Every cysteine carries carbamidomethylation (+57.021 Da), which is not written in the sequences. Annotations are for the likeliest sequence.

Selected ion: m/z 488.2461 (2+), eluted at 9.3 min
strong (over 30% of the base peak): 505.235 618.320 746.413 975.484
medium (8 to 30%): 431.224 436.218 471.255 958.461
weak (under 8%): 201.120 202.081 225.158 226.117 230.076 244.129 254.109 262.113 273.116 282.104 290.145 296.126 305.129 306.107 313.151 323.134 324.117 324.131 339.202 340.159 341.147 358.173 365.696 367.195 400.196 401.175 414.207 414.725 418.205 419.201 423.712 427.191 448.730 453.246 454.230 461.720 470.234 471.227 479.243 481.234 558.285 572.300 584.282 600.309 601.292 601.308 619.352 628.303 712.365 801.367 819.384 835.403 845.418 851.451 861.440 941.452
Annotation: 290.145: y2 +DR, 418.205: y3 +Q, 505.235: y4 +S, 618.320: y5 +L, 746.413: y6 +K, 861.440: y7 +D, 431.224: y7^2, 230.076: b2 +ND, 358.173: b3 +K, 471.255: b4 +L, 558.285: b5 +S, 801.367: b7 +QD, 273.116: y2-NH3, 400.196: y3-H2O, 401.175: y3-NH3, 600.309: y5-H2O, 601.292: y5-NH3, 340.159: b3-H2O, 341.147: b3-NH3, 453.246: b4-H2O, 454.230: b4-NH3, 202.081: a2, 479.243: p-H2O^2, 975.484: p, 244.129: DK internal
Best hit: NDKLSQDR
Estimated confidence: 0.99
Modified residues: none
Formula: C38H66N14O16
Calculated mass: 974.4781 Da
Mass error: -0.5 ppm
Explained intensity: 77%
Cleavages seen: 7 of 7
Measured neutral mass: 974.478 Da
Cleavage: one end was not made by the enzyme
Stretches of unproven order: none

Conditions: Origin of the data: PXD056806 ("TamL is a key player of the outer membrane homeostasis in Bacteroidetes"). Organism: Flavobacterium johnsoniae. Sample conditions: medium: CYE medium. Enzyme used for proteolysis: trypsin. Instrument: timsTOF Pro.